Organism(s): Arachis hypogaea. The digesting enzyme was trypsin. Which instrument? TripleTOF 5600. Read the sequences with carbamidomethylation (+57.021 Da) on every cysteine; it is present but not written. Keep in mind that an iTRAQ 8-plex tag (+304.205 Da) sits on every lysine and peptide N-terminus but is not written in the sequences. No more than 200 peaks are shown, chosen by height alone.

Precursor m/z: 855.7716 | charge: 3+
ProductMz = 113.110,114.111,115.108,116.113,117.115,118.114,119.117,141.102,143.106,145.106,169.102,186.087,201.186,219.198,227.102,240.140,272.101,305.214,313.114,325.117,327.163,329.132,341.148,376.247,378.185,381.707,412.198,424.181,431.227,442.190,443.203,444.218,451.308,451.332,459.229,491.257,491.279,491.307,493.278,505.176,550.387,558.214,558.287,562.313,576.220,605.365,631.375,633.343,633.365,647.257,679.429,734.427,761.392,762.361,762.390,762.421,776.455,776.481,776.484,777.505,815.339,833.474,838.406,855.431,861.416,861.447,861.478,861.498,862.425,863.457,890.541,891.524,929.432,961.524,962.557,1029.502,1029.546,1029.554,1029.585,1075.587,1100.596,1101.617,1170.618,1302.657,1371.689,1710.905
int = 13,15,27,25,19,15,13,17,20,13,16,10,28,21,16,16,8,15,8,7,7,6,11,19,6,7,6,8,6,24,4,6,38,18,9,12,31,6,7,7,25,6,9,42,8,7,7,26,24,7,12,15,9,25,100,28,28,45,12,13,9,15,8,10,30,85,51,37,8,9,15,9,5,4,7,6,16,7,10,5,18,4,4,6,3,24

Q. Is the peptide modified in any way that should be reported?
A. No, nothing to report.

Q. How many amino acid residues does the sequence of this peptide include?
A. Residues: 20.

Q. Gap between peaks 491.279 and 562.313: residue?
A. Here the gap is 71.034, a match for alanine (A) with its residue mass of 71.037.

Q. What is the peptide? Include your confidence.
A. ADAAEVPAASDSTNANPEVK
Probability correct: 99%

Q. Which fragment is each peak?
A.
tag reporter 113.110
tag reporter 114.111
tag reporter 115.108
tag reporter 116.113
tag reporter 117.115
tag reporter 118.114
tag reporter 119.117
tag ion 305.214
b1 376.247
internal PAASD 442.190
b2 491.279
y2 550.387
b3 562.313
b4 633.343
y3 679.429
b5 762.390
y4 776.481
b6 861.447
y5 890.541
y18-NH3++ 1029.502
b8 1029.554
y7 1075.587
b9 1100.596
b11 1302.657
b12-H2O 1371.689

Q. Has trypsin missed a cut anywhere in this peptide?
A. Zero.

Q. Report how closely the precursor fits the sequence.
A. Theoretical m/z 855.7799; mass error -9.7 ppm.